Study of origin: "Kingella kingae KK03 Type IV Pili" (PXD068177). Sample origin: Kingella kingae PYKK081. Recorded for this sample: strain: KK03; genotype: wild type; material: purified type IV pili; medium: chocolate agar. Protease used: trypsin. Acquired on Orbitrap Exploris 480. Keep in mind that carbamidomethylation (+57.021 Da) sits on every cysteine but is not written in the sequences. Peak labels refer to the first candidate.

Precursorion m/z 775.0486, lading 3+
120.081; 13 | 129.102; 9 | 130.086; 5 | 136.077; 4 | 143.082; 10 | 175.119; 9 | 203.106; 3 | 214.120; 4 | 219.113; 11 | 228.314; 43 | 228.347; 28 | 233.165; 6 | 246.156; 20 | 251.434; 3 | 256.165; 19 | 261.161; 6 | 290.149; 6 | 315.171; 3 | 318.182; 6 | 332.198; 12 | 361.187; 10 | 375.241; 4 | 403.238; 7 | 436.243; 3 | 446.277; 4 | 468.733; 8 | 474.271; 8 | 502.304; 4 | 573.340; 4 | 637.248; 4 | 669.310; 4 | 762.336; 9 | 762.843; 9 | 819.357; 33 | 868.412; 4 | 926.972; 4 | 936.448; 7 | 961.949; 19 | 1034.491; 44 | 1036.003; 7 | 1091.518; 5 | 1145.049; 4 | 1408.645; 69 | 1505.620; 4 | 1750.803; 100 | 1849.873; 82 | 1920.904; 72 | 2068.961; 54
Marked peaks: [(120.081, "Imm-F"), (143.082, "b2"), (175.119, "y1"), (219.113, "int FA"), (233.165, "int IF-CO"), (246.156, "y2"), (256.165, "b3"), (261.161, "int IF"), (318.182, "int FAV"), (332.198, "int AIF"), (375.241, "a4"), (403.238, "b4"), (446.277, "a5"), (468.733, "y7^2+"), (474.271, "b5"), (573.340, "b6"), (669.310, "y11^2+"), (762.336, "y13^2+"), (762.843, "y13^2+ 13C"), (819.357, "y14^2+"), (936.448, "y7"), (1034.491, "y18^2+"), (1408.645, "y12"), (1750.803, "y15"), (1849.873, "y16"), (1920.904, "y17")]
Call: AAIFAVINDANATDEERFEAR [0.99]
Formula: C100H155N29O35 | Calculated monoisotopic mass: 2322.1240 Da | Matched intensity: 72% | Backbone bonds with an ion: 12 of 20 | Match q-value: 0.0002 | Protein match: Small ribosomal subunit protein uS14 (rpsN, A0AAX2J194) | Species: Kingella kingae